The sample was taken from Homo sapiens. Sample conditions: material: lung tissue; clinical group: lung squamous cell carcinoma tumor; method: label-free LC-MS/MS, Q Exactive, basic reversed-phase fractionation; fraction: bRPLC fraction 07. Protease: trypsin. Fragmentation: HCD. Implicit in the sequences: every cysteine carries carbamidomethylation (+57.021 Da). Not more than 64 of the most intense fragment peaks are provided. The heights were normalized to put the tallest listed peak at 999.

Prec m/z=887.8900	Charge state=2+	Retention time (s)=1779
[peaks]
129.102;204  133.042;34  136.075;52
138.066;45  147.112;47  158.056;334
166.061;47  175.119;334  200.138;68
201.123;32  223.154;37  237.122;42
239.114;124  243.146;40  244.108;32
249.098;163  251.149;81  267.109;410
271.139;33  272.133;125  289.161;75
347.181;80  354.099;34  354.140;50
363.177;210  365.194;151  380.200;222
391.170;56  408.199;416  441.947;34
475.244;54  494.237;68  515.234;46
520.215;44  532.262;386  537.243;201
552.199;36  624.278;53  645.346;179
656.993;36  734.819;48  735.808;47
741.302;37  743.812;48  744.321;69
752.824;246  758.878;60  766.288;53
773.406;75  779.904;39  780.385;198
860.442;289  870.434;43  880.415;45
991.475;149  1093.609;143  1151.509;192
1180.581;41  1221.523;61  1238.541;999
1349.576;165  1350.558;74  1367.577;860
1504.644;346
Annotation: 175.12 is y1 +R, 289.16 is y2 +N, 475.24 is y3 +W, 532.26 is y4 +G, 645.35 is y5 +I, 773.41 is y6 +Q, 860.44 is y7 +S, 991.48 is y8 +M, 1151.51 is y9 +C, 1238.54 is y10 +S, 1367.58 is y11 +E, 1504.64 is y12 +H, 752.82 is y12 2+, 158.06 is b1 +[Carbamyl]-N, 271.14 is b2 +I, 408.20 is b3 +H, 537.24 is b4 +E, 624.28 is b5 +S, 743.81 is b12 2+, 272.13 is y2-NH3, 515.23 is y4-NH3, 1221.52 is y10-NH3, 1349.58 is y11-H2O, 1350.56 is y11-NH3, 391.17 is b3-NH3, 520.22 is b4-NH3, 766.29 is b6-H2O, 243.15 is a2, 380.20 is a3, 223.15 is int. IH-CO, 239.11 is int. HE-CO, 244.11 is int. GW, 249.10 is int. HE-H2O, 251.15 is int. IH, 267.11 is int. HE, 354.14 is int. HES, 133.04 is C(cam) immonium
Interpretation: [Carbamyl]-NIHESCMSQIGWNR
Estimated probability: 99%
Modifications: carbamylation on the N-terminus
Source protein: Glucose-6-phosphate 1-dehydrogenase (G6PD, P11413)
Organism: Homo sapiens
Measured neutral mass: 1773.765 Da
Order not fixed by the main ion series: none